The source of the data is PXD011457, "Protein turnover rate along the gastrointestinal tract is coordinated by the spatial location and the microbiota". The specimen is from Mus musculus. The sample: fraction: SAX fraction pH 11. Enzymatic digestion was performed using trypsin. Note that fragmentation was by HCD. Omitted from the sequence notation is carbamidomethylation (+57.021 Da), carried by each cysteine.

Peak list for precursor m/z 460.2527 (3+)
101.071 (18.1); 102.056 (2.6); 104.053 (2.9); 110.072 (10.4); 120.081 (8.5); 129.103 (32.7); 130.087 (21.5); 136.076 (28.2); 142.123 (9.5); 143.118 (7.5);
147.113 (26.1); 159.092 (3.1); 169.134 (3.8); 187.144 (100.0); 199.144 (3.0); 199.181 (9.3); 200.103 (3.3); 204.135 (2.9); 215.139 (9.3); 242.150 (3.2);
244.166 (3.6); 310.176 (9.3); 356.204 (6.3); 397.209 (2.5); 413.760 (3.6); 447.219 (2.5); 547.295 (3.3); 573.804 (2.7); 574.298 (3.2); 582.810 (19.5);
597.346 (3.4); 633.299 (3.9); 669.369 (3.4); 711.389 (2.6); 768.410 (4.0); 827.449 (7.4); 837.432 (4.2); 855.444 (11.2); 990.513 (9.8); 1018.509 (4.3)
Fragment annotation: 147.113 -> y1; 310.176 -> y2; 397.209 -> y3; 547.295 -> y9^2; 582.810 -> y10^2; 215.139 -> b2; 129.103 -> y1-H2O; 130.087 -> y1-NH3; 573.804 -> y10-H2O^2; 574.298 -> y10-NH3^2; 187.144 -> a2; 200.103 -> AQ internal; 242.150 -> IQ internal; 356.204 -> AQR internal; 101.071 -> imm. Q; 136.076 -> imm. Y
Match: TIAQRIQNGSYK (90%)
Calculated mass: 1377.7365 Da
Error: -0.1 ppm
Cleavages seen: 5 of 11
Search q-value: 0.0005
Source protein: Protein polybromo-1 (Pbrm1, Q8BSQ9)
Protein's organism: Mus musculus
Stretches of unproven order: T1-I2, Q4-G9